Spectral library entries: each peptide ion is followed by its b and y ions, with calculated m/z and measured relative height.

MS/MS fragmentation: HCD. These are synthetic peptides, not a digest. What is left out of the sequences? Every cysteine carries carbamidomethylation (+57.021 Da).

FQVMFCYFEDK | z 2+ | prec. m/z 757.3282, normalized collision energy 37
147.1128 8 y1
262.1397 24 y2
276.1343 100 b2
375.2027 15 b3
391.1823 12 y3
506.2432 2 b4
538.2507 27 y4
701.3141 18 y5
861.3447 16 y6
1008.4131 15 y7
1139.4536 11 y8
1238.5221 7 y9

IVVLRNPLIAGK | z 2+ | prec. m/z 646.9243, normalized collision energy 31
147.1128 65 y1
204.1343 72 y2
213.1598 36 b2
275.1714 100 y3
312.2282 10 b3
388.2554 29 y4
396.7581 22 b7^2
453.3002 17 b8^2
509.8422 9 b9^2
540.8480 25 y10^2
581.4133 6 b5
590.3823 13 y11^2
598.3923 8 y6
695.4563 28 b6
868.5363 6 y8
905.5931 45 b8
981.6204 9 y9
1018.6772 52 b9
1080.6888 19 y10
1089.7142 35 b10
1146.7357 17 b11

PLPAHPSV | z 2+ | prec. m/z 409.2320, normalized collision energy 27
118.0863 6 y1
205.1183 4 y2
211.1441 29 b2
258.6501 2 b5^2
302.1711 23 y3
304.1635 9 y6^2
379.2340 3 b4
439.2299 7 y4
510.2671 4 y5
516.2929 7 b5
607.3198 100 y6
720.4039 13 y7

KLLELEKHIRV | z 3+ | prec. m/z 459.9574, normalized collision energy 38
118.0863 11 y1
242.1863 5 b2
262.6688 22 y4^2
274.1874 21 y2
326.7163 10 y5^2
355.2704 5 b3
387.2714 48 y3
447.7796 17 y7^2
484.3130 5 b4
512.3009 13 y8^2
524.3303 100 y4
568.8430 16 y9^2
625.3850 6 y10^2
652.4253 65 y5
781.4679 56 y6
894.5519 46 y7
1023.5945 49 y8
1136.6786 10 y9

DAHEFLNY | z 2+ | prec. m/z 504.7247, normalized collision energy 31
182.0812 43 y1
296.1241 8 y2
324.1302 33 b3
453.1729 79 b4
600.2413 100 b5
713.3253 31 b6
827.3682 10 b7

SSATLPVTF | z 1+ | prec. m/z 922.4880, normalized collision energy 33
175.0713 7 b2
267.1339 72 y2
347.1561 26 b4
366.2024 6 y3
460.2402 10 b5
463.2551 100 y4
557.2930 5 b6
576.3392 7 y5

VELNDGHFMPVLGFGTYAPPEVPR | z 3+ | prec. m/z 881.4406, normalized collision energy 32
175.1190 3 y1
229.1183 8 b2
272.1717 8 y2
299.1714 6 y5^2
347.6978 26 y6^2
371.2401 8 y3
500.2827 1 y4
522.2344 4 b9^2
570.7607 3 b10^2
597.3355 15 y5
620.2950 3 b11^2
676.8370 2 b12^2
694.3882 100 y6
705.3477 4 b13^2
765.4254 36 y7
778.8820 2 b14^2
807.3927 1 b15^2
912.4210 13 b8
928.4887 23 y8
1029.5364 8 y9
1043.4615 25 b9
1086.5579 19 y10
1094.0382 1 y20^2
1140.5143 4 b10
1233.6262 4 y11
1234.6014 3 b23^2
1239.5826 14 b11
1290.6477 6 y12
1352.6667 8 b12
1403.7318 2 y13
1409.6882 10 b13
1556.7566 2 b14

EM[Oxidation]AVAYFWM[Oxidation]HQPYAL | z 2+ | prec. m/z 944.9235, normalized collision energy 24
132.1019 3 y1
203.1390 10 y2
277.0853 64 b2
348.1224 100 b3
366.2024 4 y3
447.1908 82 b4
463.2551 75 y4
518.2279 52 b5
591.3137 12 y5
649.7703 4 b10^2
681.2913 33 b6
686.3132 4 y10^2
713.7996 34 b11^2
721.8317 3 y11^2
728.3726 34 y6
762.3259 16 b12^2
771.3659 1 y12^2
806.8845 4 y13^2
828.3597 22 b7
843.8576 49 b13^2
875.4080 28 y7
879.3762 55 b14^2
880.4022 1 y14^2
1014.4390 7 b8
1061.4873 61 y8
1161.4744 6 b9
1208.5558 76 y9
1298.5333 6 b10
1371.6190 81 y10
1426.5918 34 b11
1442.6561 100 y11
1541.7246 18 y12
1612.7617 21 y13

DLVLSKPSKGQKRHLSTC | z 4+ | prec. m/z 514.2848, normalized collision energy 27
179.0485 10 y1
229.1183 32 b2
280.0962 3 y2
328.1867 7 b3
466.9139 2 y12^3
509.6122 3 y13^3
538.6229 14 y14^3
543.7773 1 y9^2
576.3176 69 y15^3
592.3477 1 b16^3
609.3403 100 y16^3
626.0303 3 b17^3
699.8672 14 y12^2
763.9146 1 y13^2
807.4307 8 y14^2

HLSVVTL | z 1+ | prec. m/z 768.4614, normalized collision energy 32
233.1496 4 y2
251.1503 100 b2
338.1823 21 b3
437.2507 30 b4
518.3184 7 y5
536.3191 37 b5
637.3668 9 b6

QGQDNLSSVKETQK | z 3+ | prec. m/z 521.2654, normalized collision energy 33
147.1128 33 y1
186.0873 39 b2
275.1714 5 y2
314.1459 4 b3
317.1819 21 y5^2
366.7162 16 y6^2
376.2191 28 y3
410.2322 39 y7^2
453.7482 100 y8^2
505.2617 44 y4
510.2902 63 y9^2
543.2158 7 b5
567.3117 40 y10^2
624.8251 70 y11^2
633.3566 58 y5
644.3124 5 b12^2
688.8544 11 y12^2
708.3417 9 b13^2
717.3652 21 y13^2
732.4250 23 y6
819.4570 47 y7
906.4891 63 y8
1019.5732 5 y9
1133.6161 4 y10

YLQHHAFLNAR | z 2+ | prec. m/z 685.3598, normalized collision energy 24
175.1190 9 y1
246.1561 3 y2
277.1547 13 b2
360.1990 11 y3
405.2133 17 b3
414.7274 7 y7^2
473.2831 14 y4
483.2568 80 y8^2
542.2722 39 b4
547.2861 60 y9^2
603.8282 26 y10^2
620.3515 32 y5
679.3311 37 b5
691.3886 84 y6
750.3682 22 b6
828.4475 100 y7
897.4366 7 b7
965.5064 56 y8
1010.5207 9 b8
1093.5649 14 y9
1124.5636 2 b9
1195.6007 5 b10